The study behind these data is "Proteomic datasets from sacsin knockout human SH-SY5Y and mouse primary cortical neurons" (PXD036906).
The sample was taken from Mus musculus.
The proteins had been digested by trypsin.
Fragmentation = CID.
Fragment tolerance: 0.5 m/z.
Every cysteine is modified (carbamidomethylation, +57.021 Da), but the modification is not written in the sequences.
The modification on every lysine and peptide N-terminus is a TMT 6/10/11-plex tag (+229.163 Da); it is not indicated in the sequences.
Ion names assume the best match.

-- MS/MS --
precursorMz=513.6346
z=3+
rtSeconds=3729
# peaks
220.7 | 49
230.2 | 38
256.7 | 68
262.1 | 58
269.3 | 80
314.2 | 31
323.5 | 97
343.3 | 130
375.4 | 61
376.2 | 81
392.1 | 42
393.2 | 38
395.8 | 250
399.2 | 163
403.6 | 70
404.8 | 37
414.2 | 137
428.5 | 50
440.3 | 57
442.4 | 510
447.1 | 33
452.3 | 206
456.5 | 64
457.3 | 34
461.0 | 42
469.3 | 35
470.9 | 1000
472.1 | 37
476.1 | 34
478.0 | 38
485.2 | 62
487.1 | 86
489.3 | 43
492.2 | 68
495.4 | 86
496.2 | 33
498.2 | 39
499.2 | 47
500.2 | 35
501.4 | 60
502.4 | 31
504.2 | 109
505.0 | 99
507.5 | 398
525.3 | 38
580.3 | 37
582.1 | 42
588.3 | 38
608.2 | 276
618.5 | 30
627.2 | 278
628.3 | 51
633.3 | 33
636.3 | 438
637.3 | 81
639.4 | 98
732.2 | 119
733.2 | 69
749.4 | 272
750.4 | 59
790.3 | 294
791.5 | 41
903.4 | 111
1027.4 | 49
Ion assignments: 636.3: b4+; 507.5: precursor-H2O+++; 790.3: y6+; 627.2: y5+; 749.4: b5+; 395.8: y6++; 452.3: y7++; 399.2: y3+; 343.3: b1+; 903.4: y7+; 639.4: b9++; 637.3: b4+ isotope; 750.4: b5+ isotope; 262.1: y2+; 440.3: b2+; 628.3: y5+ isotope; 1027.4: b7+; 791.5: y6+ isotope; 314.2: y5++
Candidate: LPPVLYDIHSR - very high
Molecular formula: C69[13C]4H116N17[15N]O18 | Calculated mass: 1537.8820 Da | Backbone bonds with an ion: 8 of 10 | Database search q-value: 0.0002 | Source protein: DDB1- and CUL4-associated factor 5 (Dcaf5, Q80T85) | Protein positions: 255-265 | Protein's organism: Mus musculus | Order not fixed by the main ion series: P3-V4, S10-R11